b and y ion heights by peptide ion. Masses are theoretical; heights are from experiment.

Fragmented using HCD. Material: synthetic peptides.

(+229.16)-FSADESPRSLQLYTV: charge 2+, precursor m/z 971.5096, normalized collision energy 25
650.335 100 b4
862.446 67 b13++
912.970 33 b14++
1292.684 33 y11

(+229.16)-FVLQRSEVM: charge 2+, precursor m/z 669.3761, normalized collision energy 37
150.058 18 y1
249.127 12 y2
377.239 42 b1
437.279 25 b5++
476.307 51 b2
480.795 11 b6++
545.316 100 b7++
589.391 55 b3
594.851 31 b8++
621.302 11 y5
717.450 43 b4
749.361 14 y6
862.445 38 y7
961.514 55 y8
1089.625 11 b7

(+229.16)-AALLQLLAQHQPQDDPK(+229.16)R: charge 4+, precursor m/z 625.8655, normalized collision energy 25
175.119 3 y1
315.218 100 y3++
372.244 2 b2
372.732 31 y4++
450.576 13 y9+++
485.328 12 b3
493.262 5 y10+++
516.941 17 y11+++
542.801 32 y7++
554.636 19 y12+++
592.330 10 y13+++
598.413 14 b4
606.830 25 y8++
629.430 4 y3
635.016 3 y14+++
644.901 16 b10++
675.360 60 y9++
708.930 27 b11++
726.471 41 b5
739.389 41 y10++
744.457 3 y4
774.908 83 y11++
831.450 36 y12++
839.555 28 b6
878.999 21 b14++
887.992 15 y13++
936.512 62 b15++
952.021 2 y14++
952.639 7 b7
1023.676 7 b8
1084.595 2 y7
1151.735 5 b9

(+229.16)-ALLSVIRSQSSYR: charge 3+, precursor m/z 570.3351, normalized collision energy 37
175.119 69 y1
301.207 20 b1
338.182 6 y2
414.291 35 b2
425.214 10 y3
442.223 5 y7++
491.834 24 b7++
498.765 4 y8++
512.246 28 y4
527.375 41 b3
535.350 7 b8++
548.299 7 y9++
591.815 10 y10++
599.379 17 b9++
614.407 100 b4
640.305 20 y5
642.896 30 b10++
648.357 24 y11++
686.411 74 b11++
704.899 43 y12++
713.476 70 b5
727.337 94 y6
767.943 63 b12++
826.560 16 b6

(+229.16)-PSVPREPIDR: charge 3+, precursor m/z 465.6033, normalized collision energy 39
175.119 100 y1
250.645 4 y4++
290.146 9 y2
383.742 19 b5++
403.230 6 y3
414.255 30 b2
441.743 5 y7++
448.264 15 b6++
496.790 6 b7++
500.283 33 y4
513.323 25 b3
534.793 4 y9++
553.332 8 b8++
610.845 48 b9++
629.325 9 y5

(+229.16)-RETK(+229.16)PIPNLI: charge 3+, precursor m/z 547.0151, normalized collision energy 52
132.102 39 y1
193.639 20 b1++
245.186 12 y2
258.161 16 b2++
308.684 13 b3++
386.271 100 b1
456.282 10 y4
487.313 84 b4++
515.314 22 b2
535.840 49 b5++
569.366 8 y5
592.382 21 b6++
616.362 48 b3
697.930 8 b8++
754.472 2 b9++

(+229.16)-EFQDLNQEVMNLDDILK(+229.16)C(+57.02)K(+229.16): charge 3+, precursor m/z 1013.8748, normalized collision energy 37
359.213 35 b1
376.276 64 y1
447.286 6 y3++
503.828 8 y4++
506.281 22 b2
536.306 26 y2
560.370 20 y5++
617.883 14 y6++
634.340 22 b3
675.397 4 y7++
731.939 3 y8++
749.367 100 b4
788.960 4 y9++
854.481 14 y10++
862.451 37 b5
893.564 20 y3
968.536 4 y12++
976.494 30 b6
1006.648 15 y4
1104.552 13 b7
1119.732 9 y5
1233.595 24 b8
1234.759 6 y6
1332.663 10 b9
1349.786 11 y7
1462.870 6 y8
1576.913 4 y9
1807.022 3 y11

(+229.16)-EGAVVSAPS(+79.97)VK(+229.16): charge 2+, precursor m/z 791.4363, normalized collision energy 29
359.213 42 b1
376.276 92 y1
416.234 22 b2
475.344 45 y2
487.271 77 b3
586.340 100 b4
685.408 79 b5
772.440 52 b6
843.477 69 b7

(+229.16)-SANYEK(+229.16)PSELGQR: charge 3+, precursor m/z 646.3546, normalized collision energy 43
175.119 100 y1
303.178 8 y2
317.202 51 b1
360.199 16 y3
388.239 30 b2
473.283 51 y4
502.282 49 b3
572.338 13 y8++
576.327 39 b6++
602.326 5 y5
624.853 2 b7++
636.859 3 y9++
665.346 17 b4
668.369 9 b8++
689.358 7 y6
718.391 6 y10++
732.890 18 b9++
786.410 44 y7
789.432 3 b10++
794.388 29 b5
810.931 4 y12++
817.943 4 b11++
881.972 9 b12++
1143.668 2 y8
1272.711 1 y9

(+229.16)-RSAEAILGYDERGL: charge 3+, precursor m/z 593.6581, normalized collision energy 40
132.102 4 y1
189.123 5 y2
193.639 4 b1++
237.155 7 b2++
272.674 5 b3++
337.195 79 b4++
345.224 20 y3
372.714 79 b5++
386.271 3 b1
429.256 50 b6++
473.303 1 b2
474.267 100 y4
485.798 22 b7++
514.309 23 b8++
544.340 3 b3
589.294 17 y5
595.840 3 b9++
653.354 30 b10++
673.383 30 b4
717.875 4 b11++
744.420 53 b5
752.357 11 y6
809.379 81 y7
857.504 22 b6
922.463 41 y8
970.588 3 b7
1027.610 5 b8
1035.547 5 y9
1106.584 4 y10

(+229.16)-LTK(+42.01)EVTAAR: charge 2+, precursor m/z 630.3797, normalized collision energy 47
175.119 100 y1
246.156 12 y2
317.193 12 y3
343.254 37 b1
372.229 5 b4++
418.241 10 y4
444.302 18 b2
472.287 4 b6++
517.309 16 y5
614.407 25 b3
646.352 4 y6
743.450 31 b4
816.457 3 y7
842.518 4 b5
917.505 3 y8
943.566 1 b6

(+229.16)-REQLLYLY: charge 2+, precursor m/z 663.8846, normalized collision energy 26
182.081 8 y1
295.165 13 y2
378.732 5 b4++
386.271 2 b1
435.274 22 b5++
458.229 2 y3
515.314 3 b2
516.806 70 b6++
573.348 100 b7++
643.372 3 b3
756.457 4 b4
869.541 13 b5
1032.604 21 b6
1145.688 5 b7

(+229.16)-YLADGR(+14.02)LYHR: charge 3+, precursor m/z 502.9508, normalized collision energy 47
175.119 100 y1
312.178 16 y2
393.234 60 b1
408.235 21 y6++
460.264 10 b6++
475.241 21 y3
506.318 31 b2
516.806 2 b7++
577.355 13 b3
588.325 20 y4
692.382 22 b4
749.403 6 b5